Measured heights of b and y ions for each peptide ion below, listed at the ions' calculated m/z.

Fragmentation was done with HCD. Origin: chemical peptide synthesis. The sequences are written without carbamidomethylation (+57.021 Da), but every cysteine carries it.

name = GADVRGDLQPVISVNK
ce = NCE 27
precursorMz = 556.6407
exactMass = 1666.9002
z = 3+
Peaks
129.066; 72 "b2"
147.113; 23 "y1"
244.093; 33 "b3"
261.156; 41 "y2"
280.674; 12 "y5^2+"
330.208; 6 "y6^2+"
336.159; 19 "b7^2+"
343.161; 8 "b4"
360.224; 28 "y3"
378.734; 555 "y7^2+"
392.701; 123 "b8^2+"
447.256; 126 "y4"
456.730; 143 "b9^2+"
499.262; 26 "b5"
505.257; 67 "b10^2+"
554.791; 25 "b11^2+"
556.284; 75 "b6"
556.819; 39 "y10^2+"
560.340; 304 "y5"
611.333; 7 "b12^2+"
659.409; 88 "y6"
663.380; 6 "y12^2+"
671.311; 163 "b7"
712.915; 14 "y13^2+"
756.461; 999 "y7"
770.428; 66 "y14^2+"
784.395; 334 "b8"
912.453; 446 "b9"
1108.575; 9 "b11"

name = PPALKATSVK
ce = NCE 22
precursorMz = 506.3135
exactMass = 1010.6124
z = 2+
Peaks
147.113; 167 "y1"
195.113; 49 "b2"
246.181; 43 "y2"
379.234; 70 "b4"
409.261; 62 "y8^2+"
433.261; 84 "b9^2+"
457.787; 999 "y9^2+"
505.298; 40 "y5"
633.393; 75 "y6"
746.477; 34 "y7"
817.514; 113 "y8"
865.514; 194 "b9"
914.567; 187 "y9"

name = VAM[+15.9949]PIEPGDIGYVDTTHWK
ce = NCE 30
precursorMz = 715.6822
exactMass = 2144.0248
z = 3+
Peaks
147.113; 135 "y1"
171.113; 786 "b2"
318.148; 824 "b3"
333.192; 343 "y2"
336.677; 20 "y5^2+"
415.201; 27 "b4"
443.725; 179 "y7^2+"
470.251; 233 "y3"
525.256; 84 "y8^2+"
528.285; 127 "b5"
553.767; 195 "y9^2+"
571.299; 123 "y4"
610.309; 286 "y10^2+"
657.328; 339 "b6"
672.346; 348 "y5"
696.333; 49 "y12^2+"
744.859; 999 "y13^2+"
787.373; 776 "y6"
809.381; 231 "y14^2+"
811.402; 35 "b8"
886.442; 659 "y7"
914.449; 814 "y16^2+"
926.429; 272 "b9"
987.967; 40 "y17^2+"
1049.505; 249 "y8"
1096.534; 89 "b11"
1106.526; 724 "y9"
1219.611; 175 "y10"
1391.659; 49 "y12"
1488.712; 643 "y13"
1617.754; 81 "y14"

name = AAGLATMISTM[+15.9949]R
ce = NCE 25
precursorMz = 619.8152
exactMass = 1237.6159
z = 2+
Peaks
143.081; 75 "b2"
175.119; 32 "y1"
200.103; 337 "b3"
313.187; 394 "b4"
322.154; 34 "y2"
384.224; 255 "b5"
423.202; 105 "y3"
428.207; 26 "y7^2+"
463.725; 27 "y8^2+"
485.272; 108 "b6"
510.234; 541 "y4"
520.267; 38 "y9^2+"
548.778; 39 "y10^2+"
584.297; 30 "y11^2+"
616.312; 119 "b7"
623.318; 574 "y5"
729.396; 68 "b8"
754.359; 471 "y6"
855.406; 971 "y7"
926.443; 999 "y8"
1039.527; 37 "y9"
1096.549; 99 "y10"

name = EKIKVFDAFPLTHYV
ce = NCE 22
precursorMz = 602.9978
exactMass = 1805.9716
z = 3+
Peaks
118.086; 49 "y1"
258.145; 24 "b2"
281.150; 36 "y2"
365.200; 895 "y6^2+"
430.747; 28 "b7^2+"
438.734; 125 "y7^2+"
466.266; 59 "b8^2+"
474.253; 34 "y8^2+"
519.256; 33 "y4"
539.800; 323 "b9^2+"
588.327; 42 "b10^2+"
632.340; 82 "y5"
729.393; 999 "y6"
763.922; 53 "b13^2+"
775.424; 67 "y13^2+"
876.461; 57 "y7"
931.525; 121 "b8"
1078.593; 231 "b9"

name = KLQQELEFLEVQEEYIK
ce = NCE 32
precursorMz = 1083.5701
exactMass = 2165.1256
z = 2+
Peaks
147.113; 591 "y1"
242.186; 298 "b2"
260.197; 738 "y2"
370.245; 670 "b3"
423.260; 999 "y3"
498.303; 184 "b4"
508.774; 134 "b8^2+"
552.303; 623 "y4"
565.316; 132 "b9^2+"
627.346; 530 "b5"
629.838; 394 "b10^2+"
679.372; 171 "b11^2+"
681.345; 600 "y5"
740.430; 628 "b6"
743.401; 133 "b12^2+"
807.922; 262 "b13^2+"
809.404; 783 "y6"
869.473; 776 "b7"
872.444; 301 "b14^2+"
908.472; 809 "y7"
953.975; 348 "b15^2+"
1016.541; 627 "b8"
1019.523; 126 "y16^2+"
1037.515; 966 "y8"
1129.625; 731 "b9"
1150.599; 756 "y9"
1258.668; 755 "b10"
1297.667; 851 "y10"
1357.736; 611 "b11"
1426.710; 588 "y11"
1539.794; 376 "y12"
1614.837; 51 "b13"
1668.837; 189 "y13"
1743.880; 52 "b14"

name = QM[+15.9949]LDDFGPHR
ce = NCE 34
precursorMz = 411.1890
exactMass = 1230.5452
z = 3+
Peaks
156.593; 27 "y2^2+"
175.119; 703 "y1"
205.119; 382 "y3^2+"
233.630; 260 "y4^2+"
276.101; 26 "b2"
307.164; 336 "y5^2+"
312.178; 321 "y2"
364.677; 54 "y6^2+"
409.231; 781 "y3"
422.191; 168 "y7^2+"
466.252; 999 "y4"
478.733; 27 "y8^2+"
613.320; 329 "y5"
619.239; 21 "b5"
728.347; 169 "y6"
843.374; 239 "y7"

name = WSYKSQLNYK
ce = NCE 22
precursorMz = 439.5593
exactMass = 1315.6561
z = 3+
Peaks
147.113; 91 "y1"
274.119; 114 "b2"
310.176; 45 "y2"
424.219; 91 "y3"
440.748; 119 "y7^2+"
522.280; 280 "y8^2+"
537.303; 93 "y4"
565.796; 999 "y9^2+"
585.783; 136 "b9^2+"
652.309; 19 "b5"
665.362; 39 "y5"
752.394; 136 "y6"
880.489; 32 "y7"

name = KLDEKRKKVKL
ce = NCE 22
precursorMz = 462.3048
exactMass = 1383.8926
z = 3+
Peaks
132.102; 66 "y1"
385.730; 106 "b6^2+"
450.329; 546 "y7^2+"
486.256; 210 "b4"
514.851; 106 "y8^2+"
563.359; 94 "b9^2+"
572.364; 372 "y9^2+"
627.406; 247 "b10^2+"
628.906; 999 "y10^2+"

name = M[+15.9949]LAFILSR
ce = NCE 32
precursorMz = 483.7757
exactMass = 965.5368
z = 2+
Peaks
175.119; 85 "y1"
244.663; 2 "y4^2+"
261.127; 360 "b2"
262.151; 78 "y2"
318.197; 6 "y5^2+"
332.164; 234 "b3"
375.235; 261 "y3"
479.232; 21 "b4"
488.319; 258 "y4"
592.316; 5 "b5"
635.388; 652 "y5"
706.425; 999 "y6"
819.509; 135 "y7"

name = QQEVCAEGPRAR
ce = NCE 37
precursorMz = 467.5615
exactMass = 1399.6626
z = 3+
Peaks
175.119; 208 "y1"
246.156; 77 "y2"
250.159; 24 "y4^2+"
257.124; 24 "b2"
278.669; 746 "y5^2+"
343.191; 93 "y6^2+"
378.709; 328 "y7^2+"
386.167; 7 "b3"
458.725; 999 "y8^2+"
499.310; 16 "y4"
508.259; 478 "y9^2+"
556.331; 97 "y5"
572.780; 532 "y10^2+"
578.264; 7 "b10^2+"
613.783; 27 "b11^2+"
636.809; 57 "y11^2+"
685.374; 30 "y6"
756.411; 50 "y7"
916.442; 39 "y8"